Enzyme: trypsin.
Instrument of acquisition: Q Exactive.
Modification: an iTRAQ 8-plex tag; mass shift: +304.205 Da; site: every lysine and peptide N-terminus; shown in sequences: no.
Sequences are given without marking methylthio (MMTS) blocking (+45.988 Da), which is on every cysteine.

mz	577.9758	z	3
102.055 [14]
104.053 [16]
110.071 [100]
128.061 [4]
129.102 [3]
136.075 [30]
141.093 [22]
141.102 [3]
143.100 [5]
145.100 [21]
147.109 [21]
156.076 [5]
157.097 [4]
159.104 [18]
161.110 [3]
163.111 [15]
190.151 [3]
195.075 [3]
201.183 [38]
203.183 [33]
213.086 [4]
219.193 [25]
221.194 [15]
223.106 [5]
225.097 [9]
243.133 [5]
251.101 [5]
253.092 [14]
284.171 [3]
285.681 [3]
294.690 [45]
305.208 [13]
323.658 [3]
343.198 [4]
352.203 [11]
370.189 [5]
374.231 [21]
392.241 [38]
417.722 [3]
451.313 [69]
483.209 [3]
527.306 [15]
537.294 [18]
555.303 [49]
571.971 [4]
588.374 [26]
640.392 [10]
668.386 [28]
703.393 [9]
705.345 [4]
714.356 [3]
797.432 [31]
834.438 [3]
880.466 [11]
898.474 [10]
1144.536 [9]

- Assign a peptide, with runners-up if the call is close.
  SYLETMN[Deamidated]HK (confidence 0.99)

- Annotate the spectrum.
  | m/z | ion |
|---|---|
| 451.313 | y_1 |
| 588.374 | y_2 |
| 294.690 | y_2++ |
| 703.393 | y_3 |
| 352.203 | y_3++ |
| 834.438 | y_4 |
| 417.722 | y_4++ |
| 392.241 | b_1 |
| 555.303 | b_2 |
| 668.386 | b_3 |
| 797.432 | b_4 |
| 898.474 | b_5 |
| 1144.536 | b_7 |
| 537.294 | b_2-H2O |
| 880.466 | b_5-H2O |
| 527.306 | a_2 |
| 640.392 | a_3 |
| 571.971 | parent-H2O+++ |
| 225.097 | internal N[Deamidated]H-CO |
| 243.133 | internal LE |
| 253.092 | internal N[Deamidated]H |
| 102.055 | E immonium |
| 104.053 | M immonium |
| 110.071 | H immonium |
| 136.075 | Y immonium |
| 305.208 | whole tag |